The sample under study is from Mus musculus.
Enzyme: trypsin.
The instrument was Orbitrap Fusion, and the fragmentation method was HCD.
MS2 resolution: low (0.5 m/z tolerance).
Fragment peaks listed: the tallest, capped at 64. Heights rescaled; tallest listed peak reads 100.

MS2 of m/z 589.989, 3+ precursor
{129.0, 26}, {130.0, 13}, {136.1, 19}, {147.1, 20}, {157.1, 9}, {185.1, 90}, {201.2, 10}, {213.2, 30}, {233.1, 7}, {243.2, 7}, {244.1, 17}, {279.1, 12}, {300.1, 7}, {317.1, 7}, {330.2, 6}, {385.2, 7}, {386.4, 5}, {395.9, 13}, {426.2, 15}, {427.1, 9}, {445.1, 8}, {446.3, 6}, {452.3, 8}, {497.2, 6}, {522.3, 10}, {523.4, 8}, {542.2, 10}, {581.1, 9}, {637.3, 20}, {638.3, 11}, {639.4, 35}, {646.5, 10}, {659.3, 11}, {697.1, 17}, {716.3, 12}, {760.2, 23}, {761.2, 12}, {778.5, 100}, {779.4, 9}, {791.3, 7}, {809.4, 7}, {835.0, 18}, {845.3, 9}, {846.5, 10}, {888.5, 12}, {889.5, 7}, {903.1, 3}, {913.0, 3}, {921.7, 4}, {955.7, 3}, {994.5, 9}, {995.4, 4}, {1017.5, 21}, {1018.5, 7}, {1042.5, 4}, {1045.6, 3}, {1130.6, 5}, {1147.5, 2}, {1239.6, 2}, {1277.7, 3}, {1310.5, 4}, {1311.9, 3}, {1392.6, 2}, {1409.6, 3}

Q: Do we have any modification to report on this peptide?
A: No.

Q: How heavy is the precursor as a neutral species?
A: 1766.945 Da, the result of (m/z minus 1.00728) times 3.

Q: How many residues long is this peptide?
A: It contains 16 residues.

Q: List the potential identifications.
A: VIYDFIEKTGGVEAVK, 0.99

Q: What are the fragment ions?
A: y1-18 = 129.0, immonium Y = 136.1, y1 = 147.1, a2 = 185.1, b2 = 213.2, y3-17 = 300.1, y3 = 317.1, y7^2 = 330.2, y9^2 = 445.1, y12^2 = 639.4, y7 = 659.3, y13^2 = 697.1, y14^2 = 778.5, y15^2 = 835.0, y9 = 888.5, y9+i = 889.5, y10 = 1017.5, y10+i = 1018.5, y11 = 1130.6, y12 = 1277.7, y13 = 1392.6